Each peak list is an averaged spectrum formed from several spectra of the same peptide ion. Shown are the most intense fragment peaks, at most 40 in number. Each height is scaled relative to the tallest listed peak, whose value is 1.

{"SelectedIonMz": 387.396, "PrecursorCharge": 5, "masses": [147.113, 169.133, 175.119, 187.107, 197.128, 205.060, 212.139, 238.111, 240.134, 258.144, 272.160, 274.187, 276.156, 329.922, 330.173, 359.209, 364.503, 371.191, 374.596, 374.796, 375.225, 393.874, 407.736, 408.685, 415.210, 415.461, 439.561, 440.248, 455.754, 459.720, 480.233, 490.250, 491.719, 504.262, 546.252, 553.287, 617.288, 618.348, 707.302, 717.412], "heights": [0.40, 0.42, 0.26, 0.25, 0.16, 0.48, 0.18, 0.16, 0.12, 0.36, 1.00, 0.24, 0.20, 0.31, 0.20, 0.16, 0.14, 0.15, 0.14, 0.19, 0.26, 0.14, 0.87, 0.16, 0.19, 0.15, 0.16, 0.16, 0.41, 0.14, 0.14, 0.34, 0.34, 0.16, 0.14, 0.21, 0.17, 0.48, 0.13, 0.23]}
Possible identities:
1. M[Oxidation]KFGHHGGNHPVKDVEK - confident
Mods: oxidation on M1 | Chemical formula: C84H129N27O24S | Matched intensity: 66%
Matched peaks: 147.113 -> y1+ | 169.133 -> int. PV-CO | 197.128 -> int. PV | 212.139 -> b2-CH4SO+ | 258.144 -> y2-H2O+ | 272.160 -> y7+++ | 276.156 -> y2+ | 359.209 -> y6++ | 374.596 -> prec-CH4SO^5 | 374.796 -> prec-CH4SO^5 isotope | 375.225 -> y3+ | 393.874 -> y11+++ | 407.736 -> y7++ | 439.561 -> y12+++ | 440.248 -> int. PVKD | 480.233 -> b4+ | 490.250 -> y4+ | 491.719 -> b9++ | 504.262 -> y14+++ | 553.287 -> b5-CH4SO+ | 617.288 -> b5+ | 618.348 -> y5+ | 717.412 -> y6+

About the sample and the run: The sample was taken from Escherichia coli. Fragmentation technique: HCD.